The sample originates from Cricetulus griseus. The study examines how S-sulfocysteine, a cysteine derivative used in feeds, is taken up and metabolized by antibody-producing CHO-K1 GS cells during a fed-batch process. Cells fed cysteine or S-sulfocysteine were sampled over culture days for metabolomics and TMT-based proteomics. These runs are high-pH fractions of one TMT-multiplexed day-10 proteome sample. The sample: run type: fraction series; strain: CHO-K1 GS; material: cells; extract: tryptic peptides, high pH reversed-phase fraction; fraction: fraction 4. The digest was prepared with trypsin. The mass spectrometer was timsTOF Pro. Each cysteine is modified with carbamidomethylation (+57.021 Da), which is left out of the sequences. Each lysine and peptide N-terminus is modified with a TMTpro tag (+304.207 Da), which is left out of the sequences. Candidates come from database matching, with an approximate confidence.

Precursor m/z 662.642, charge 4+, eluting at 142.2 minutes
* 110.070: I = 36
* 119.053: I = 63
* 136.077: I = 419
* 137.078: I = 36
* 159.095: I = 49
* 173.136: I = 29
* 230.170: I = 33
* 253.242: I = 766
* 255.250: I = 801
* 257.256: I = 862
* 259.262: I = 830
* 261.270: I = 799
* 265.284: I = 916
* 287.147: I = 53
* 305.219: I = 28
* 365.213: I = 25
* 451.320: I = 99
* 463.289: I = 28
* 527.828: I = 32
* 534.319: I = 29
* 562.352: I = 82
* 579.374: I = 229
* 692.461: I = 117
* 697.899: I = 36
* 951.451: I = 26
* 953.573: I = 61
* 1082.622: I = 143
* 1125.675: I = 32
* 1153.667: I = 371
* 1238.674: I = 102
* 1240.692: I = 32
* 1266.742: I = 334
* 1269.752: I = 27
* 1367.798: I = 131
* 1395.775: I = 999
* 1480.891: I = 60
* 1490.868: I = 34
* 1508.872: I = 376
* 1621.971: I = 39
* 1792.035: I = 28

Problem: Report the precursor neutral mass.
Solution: Neutral mass: 2646.539 Da; formula: (m/z − 1.00728) × 4.

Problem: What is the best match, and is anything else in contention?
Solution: SKEEALELINGYIQK
Probability: 99%

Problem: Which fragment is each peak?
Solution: [(136.077, "imm Y"), (451.320, "y1"), (562.352, "y2-NH3"), (579.374, "y2"), (692.461, "y3"), (953.573, "b3"), (1082.622, "b4"), (1125.675, "a5"), (1153.667, "b5"), (1266.742, "b6"), (1367.798, "a7"), (1395.775, "b7"), (1490.868, "b8-H2O"), (1508.872, "b8"), (1621.971, "b9")]

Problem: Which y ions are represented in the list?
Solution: y1, y2 and y3.

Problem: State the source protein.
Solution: Peptidyl-prolyl cis-trans isomerase (I79_005909, G3H6F2), residues 160 to 174 (other genes whose proteins hold it: 2).

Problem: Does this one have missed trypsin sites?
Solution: Missed after K2; count 1.

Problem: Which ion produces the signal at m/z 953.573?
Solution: Assignment for m/z 953.573: b3, i.e. the first 3 residues (SKE), charge 1+.